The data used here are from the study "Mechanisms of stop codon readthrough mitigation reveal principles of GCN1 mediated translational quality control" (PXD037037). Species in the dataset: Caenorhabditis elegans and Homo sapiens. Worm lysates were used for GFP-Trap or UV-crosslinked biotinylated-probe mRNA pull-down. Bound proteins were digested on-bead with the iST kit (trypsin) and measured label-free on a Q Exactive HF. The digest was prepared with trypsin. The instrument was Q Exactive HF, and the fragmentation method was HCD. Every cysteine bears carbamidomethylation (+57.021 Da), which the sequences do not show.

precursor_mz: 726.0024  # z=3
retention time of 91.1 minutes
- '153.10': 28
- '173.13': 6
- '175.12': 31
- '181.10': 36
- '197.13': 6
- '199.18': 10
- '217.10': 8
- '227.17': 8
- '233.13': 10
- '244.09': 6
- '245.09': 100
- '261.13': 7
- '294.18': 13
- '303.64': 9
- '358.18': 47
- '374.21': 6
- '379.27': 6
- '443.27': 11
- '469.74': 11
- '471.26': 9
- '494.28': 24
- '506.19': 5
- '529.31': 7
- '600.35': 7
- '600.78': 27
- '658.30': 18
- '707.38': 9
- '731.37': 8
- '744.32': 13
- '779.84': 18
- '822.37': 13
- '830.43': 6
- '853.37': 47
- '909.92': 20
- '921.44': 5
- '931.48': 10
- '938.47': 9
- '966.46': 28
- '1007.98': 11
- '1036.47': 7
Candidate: PM[+15.9949]LIFAGDDFDVTEDYRR
Estimated confidence: very high, 99%
Formula: C96H142N24O32S
Monoisotopic mass: 2174.9943 Da
Explained intensity: 82%
Bond coverage: 10 of 17
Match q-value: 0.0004
Protein: Ribosome production factor 2 homolog (RPF2, Q9H7B2)
Organism: Homo sapiens
Order not fixed by the main ion series: P1-M2, G7-D8, F10-D11, V12-D15, Y16-R17
What each peak is: 245.09 [b2] | 853.37 [y14^2+] | 358.18 [b3] | 181.10 [b2-64] | 175.12 [y1] | 966.46 [y16^2+] | 600.78 [y9^2+] | 494.28 [y3] | 909.92 [y15^2+] | 658.30 [y10^2+] | 779.84 [y13^2+] | 822.37 [y6-17] | 294.18 [b3-64] | 744.32 [y12^2+] | 443.27 [a4] | 469.74 [y7^2+] | 233.13 [int M[+15.9949]L-28] | 199.18 [int LI-28] | 471.26 [b4] | 938.47 [y7] | 217.10 [a2] | 227.17 [int LI] | 261.13 [int M[+15.9949]L] | 1036.47 [y8-17] | 374.21 [int M[+15.9949]LI] | 244.09 [int AGD] | 921.44 [y7-17]